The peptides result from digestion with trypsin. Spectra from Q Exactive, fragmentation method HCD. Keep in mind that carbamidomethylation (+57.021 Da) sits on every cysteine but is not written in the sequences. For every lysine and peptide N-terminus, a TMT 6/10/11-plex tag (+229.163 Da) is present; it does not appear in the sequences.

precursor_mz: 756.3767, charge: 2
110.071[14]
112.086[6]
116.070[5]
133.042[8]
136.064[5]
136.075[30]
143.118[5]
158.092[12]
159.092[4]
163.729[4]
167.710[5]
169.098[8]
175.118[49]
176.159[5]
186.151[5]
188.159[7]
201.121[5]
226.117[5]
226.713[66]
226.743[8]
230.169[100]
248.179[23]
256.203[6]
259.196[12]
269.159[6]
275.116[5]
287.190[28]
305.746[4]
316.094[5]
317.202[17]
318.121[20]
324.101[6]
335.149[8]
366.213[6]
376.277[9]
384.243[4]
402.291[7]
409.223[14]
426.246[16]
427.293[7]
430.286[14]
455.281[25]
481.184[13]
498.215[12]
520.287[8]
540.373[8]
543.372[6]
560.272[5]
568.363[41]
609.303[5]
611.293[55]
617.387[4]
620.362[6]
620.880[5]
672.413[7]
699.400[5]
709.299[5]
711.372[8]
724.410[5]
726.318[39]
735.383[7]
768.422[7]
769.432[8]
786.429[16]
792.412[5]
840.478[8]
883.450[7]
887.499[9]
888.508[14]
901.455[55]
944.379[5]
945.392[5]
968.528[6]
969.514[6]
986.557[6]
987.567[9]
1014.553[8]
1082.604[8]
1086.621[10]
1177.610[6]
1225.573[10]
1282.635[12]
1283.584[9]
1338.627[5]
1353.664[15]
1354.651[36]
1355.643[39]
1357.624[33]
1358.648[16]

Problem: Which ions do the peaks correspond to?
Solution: immonium R-NH3 112.086; immonium C(cam) 133.042; immonium Y 136.075; y1-NH3 158.092; immonium W 159.092; y1 175.118; whole tag 230.169; a1 259.196; b1 287.190; y2-NH3 318.121; y2 335.149; b2 384.243; a3 427.293; b3 455.281; y3-NH3 481.184; y3 498.215; a4 540.373; internal LW[Dioxidation]DI 560.272; b4 568.363; y4 611.293; y5-NH3 709.299; y5 726.318; b5-H2O 768.422; b5 786.429; b6-H2O 883.450; b6 901.455; y6 944.379; y6 isotope 945.392; a7 986.557; b7 1014.553; b8 1177.610; y9 1225.573

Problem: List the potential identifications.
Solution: GPALW[Dioxidation]DIYCR (0.90)

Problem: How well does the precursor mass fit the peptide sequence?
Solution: The theoretical value, m/z 756.3793, yields a relative error of -3.5 ppm.

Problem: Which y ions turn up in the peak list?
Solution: y1, y2, y3, y4, y5, y6 and y9.

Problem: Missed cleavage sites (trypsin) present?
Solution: No, none.

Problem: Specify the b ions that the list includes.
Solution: b1, b2, b3, b4, b5, b6, b7 and b8.